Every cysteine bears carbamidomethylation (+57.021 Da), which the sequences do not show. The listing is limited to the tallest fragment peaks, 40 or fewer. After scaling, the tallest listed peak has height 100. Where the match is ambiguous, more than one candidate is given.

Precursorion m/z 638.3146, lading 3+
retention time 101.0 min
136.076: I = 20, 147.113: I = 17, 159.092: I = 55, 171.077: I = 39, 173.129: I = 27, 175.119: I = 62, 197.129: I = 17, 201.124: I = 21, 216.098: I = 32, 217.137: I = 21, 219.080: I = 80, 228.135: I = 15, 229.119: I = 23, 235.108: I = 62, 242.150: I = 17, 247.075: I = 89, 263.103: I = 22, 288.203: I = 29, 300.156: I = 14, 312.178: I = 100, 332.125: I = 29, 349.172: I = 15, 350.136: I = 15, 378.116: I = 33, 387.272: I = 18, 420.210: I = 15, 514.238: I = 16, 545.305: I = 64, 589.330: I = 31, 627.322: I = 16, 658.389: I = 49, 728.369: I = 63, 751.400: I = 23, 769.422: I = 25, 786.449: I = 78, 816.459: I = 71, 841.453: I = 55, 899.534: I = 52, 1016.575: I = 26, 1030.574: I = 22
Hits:
1) FGQDTDIANTVAFLASDK, 60%
Observed mass: 1911.922 Da
Fragment ions: 147.113 (y1), 349.172 (y3), 420.210 (y4), 751.400 (y7)

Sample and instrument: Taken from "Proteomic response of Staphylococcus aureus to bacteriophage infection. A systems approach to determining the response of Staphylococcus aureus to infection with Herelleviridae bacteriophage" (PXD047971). Sample organism: Staphylococcus aureus. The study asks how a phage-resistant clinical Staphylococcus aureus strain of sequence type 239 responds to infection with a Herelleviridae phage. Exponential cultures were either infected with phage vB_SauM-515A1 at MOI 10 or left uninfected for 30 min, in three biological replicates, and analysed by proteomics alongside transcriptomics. Proteins were proteolysed with trypsin. Source instrument: Q Exactive HF.